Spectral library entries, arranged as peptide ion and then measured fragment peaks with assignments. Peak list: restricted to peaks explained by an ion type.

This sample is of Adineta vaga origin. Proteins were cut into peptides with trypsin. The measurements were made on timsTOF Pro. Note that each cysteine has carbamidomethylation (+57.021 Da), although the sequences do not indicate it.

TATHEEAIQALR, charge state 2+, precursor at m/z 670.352
[
Peak: 359.241 / 11.0 <y3>
Peak: 368.157 / 8.8 <internal-THE>
Peak: 383.205 / 11.9 <a4>
Peak: 393.189 / 8.4 <b4-H2O>
Peak: 411.200 / 24.9 <b4>
Peak: 487.302 / 11.9 <y4>
Peak: 533.787 / 60.6 <y9++>
Peak: 540.242 / 28.6 <b5>
Peak: 575.304 / 8.0 <y10-H2O++>
Peak: 584.309 / 50.8 <y10++>
Peak: 600.383 / 30.7 <y5>
Peak: 619.830 / 19.4 <y11++>
Peak: 661.347 / 26.5 <precursor-H2O++>
Peak: 661.852 / 35.0 <precursor-H2O++ iso1>
Peak: 740.319 / 19.4 <b7>
Peak: 800.464 / 55.9 <y7>
Peak: 929.505 / 100.0 <y8>
Peak: 1066.565 / 16.4 <y9>
Peak: 1167.626 / 8.6 <y10>
]
Probability: 99%

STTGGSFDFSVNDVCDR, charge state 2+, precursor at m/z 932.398
[
Peak: 329.146 / 8.5 <b4-H2O>
Peak: 386.167 / 19.5 <b5-H2O>
Peak: 450.178 / 68.0 <y3>
Peak: 473.205 / 22.0 <b6-H2O>
Peak: 549.248 / 41.1 <y4>
Peak: 620.270 / 32.1 <b7-H2O>
Peak: 664.272 / 14.3 <y5>
Peak: 687.292 / 7.7 <y11++>
Peak: 735.295 / 14.2 <b8-H2O>
Peak: 753.306 / 57.7 <b8>
Peak: 778.315 / 87.7 <y6>
Peak: 787.823 / 9.6 <y14++>
Peak: 788.331 / 15.5 <y14++ iso1>
Peak: 829.349 / 10.9 <y15-H2O++>
Peak: 838.355 / 62.6 <y15++>
Peak: 877.387 / 42.8 <y7>
Peak: 882.365 / 23.2 <b9-H2O>
Peak: 900.367 / 31.5 <b9>
Peak: 923.394 / 60.1 <precursor-H2O++>
Peak: 964.416 / 100.0 <y8>
Peak: 969.400 / 8.0 <b10-H2O>
Peak: 987.396 / 8.1 <b10>
Peak: 1111.487 / 20.2 <y9>
Peak: 1226.510 / 26.0 <y10>
Peak: 1373.581 / 7.9 <y11>
Peak: 1460.609 / 9.9 <y12>
]
Probability: 99%

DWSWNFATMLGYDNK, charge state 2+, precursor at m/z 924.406
[
Peak: 261.158 / 9.3 <y2>
Peak: 274.118 / 36.3 <a2>
Peak: 284.101 / 5.8 <b2-H2O>
Peak: 302.112 / 24.4 <b2>
Peak: 371.136 / 18.8 <b3-H2O>
Peak: 376.182 / 28.5 <y3>
Peak: 389.148 / 33.3 <b3>
Peak: 539.248 / 19.0 <y4>
Peak: 547.232 / 11.9 <a4>
Peak: 557.217 / 29.1 <b4-H2O>
Peak: 575.225 / 6.2 <b4>
Peak: 596.269 / 100.0 <y5>
Peak: 671.257 / 12.0 <b5-H2O>
Peak: 672.239 / 12.6 <b5-NH3>
Peak: 689.271 / 15.7 <b5>
Peak: 709.351 / 58.2 <y6>
Peak: 721.827 / 7.0 <y12-NH3++>
Peak: 730.338 / 15.3 <y12++>
Peak: 764.851 / 11.2 <y13-H2O++>
Peak: 773.853 / 9.0 <y13++>
Peak: 808.339 / 10.9 <a6>
Peak: 818.326 / 11.7 <b6-H2O>
Peak: 836.337 / 30.4 <b6>
Peak: 840.394 / 39.1 <y7>
Peak: 889.360 / 6.0 <b7-H2O>
Peak: 890.335 / 6.1 <b7-NH3>
Peak: 907.383 / 15.5 <b7>
Peak: 915.402 / 6.6 <precursor-H2O++>
Peak: 915.900 / 11.4 <precursor-NH3++>
Peak: 941.438 / 55.6 <y8>
Peak: 991.389 / 5.3 <b8-NH3>
Peak: 1008.427 / 6.5 <b8>
Peak: 1012.477 / 64.1 <y9>
Peak: 1159.551 / 34.3 <y10>
Peak: 1273.589 / 28.1 <y11>
Peak: 1459.665 / 12.4 <y12>
Peak: 1546.697 / 9.5 <y13>
]
Probability: 99%

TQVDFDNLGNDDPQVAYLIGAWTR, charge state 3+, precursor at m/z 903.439
[
Peak: 226.119 / 5.4 <internal-PQ>
Peak: 230.114 / 4.8 <b2>
Peak: 325.188 / 8.2 <internal-PQV>
Peak: 329.182 / 7.0 <b3>
Peak: 341.147 / 3.9 <internal-DPQ>
Peak: 348.192 / 5.8 <internal-AYL>
Peak: 396.225 / 10.2 <internal-PQVA>
Peak: 444.209 / 18.3 <b4>
Peak: 462.245 / 16.8 <y3>
Peak: 533.285 / 17.9 <y4>
Peak: 573.270 / 5.4 <b5-H2O>
Peak: 590.305 / 100.0 <y5>
Peak: 672.367 / 4.2 <internal-PQVAYL>
Peak: 679.367 / 6.5 <y12-NH3++>
Peak: 687.883 / 21.5 <y12++>
Peak: 688.299 / 3.6 <b6-H2O>
Peak: 703.389 / 75.7 <y6>
Peak: 706.304 / 20.4 <b6>
Peak: 803.329 / 6.9 <b7-NH3>
Peak: 816.472 / 43.3 <y7>
Peak: 820.342 / 9.7 <b7>
Peak: 905.437 / 5.4 <a8>
Peak: 915.425 / 5.1 <b8-H2O>
Peak: 916.401 / 12.2 <b8-NH3>
Peak: 933.432 / 27.1 <b8>
Peak: 979.538 / 41.1 <y8>
Peak: 990.447 / 4.0 <b9>
Peak: 1050.572 / 44.5 <y9>
Peak: 1104.498 / 4.3 <b10>
Peak: 1149.637 / 16.4 <y10>
Peak: 1277.708 / 4.5 <y11>
Peak: 1334.549 / 13.0 <b12>
Peak: 1374.763 / 3.9 <y12>
]
Probability: 99%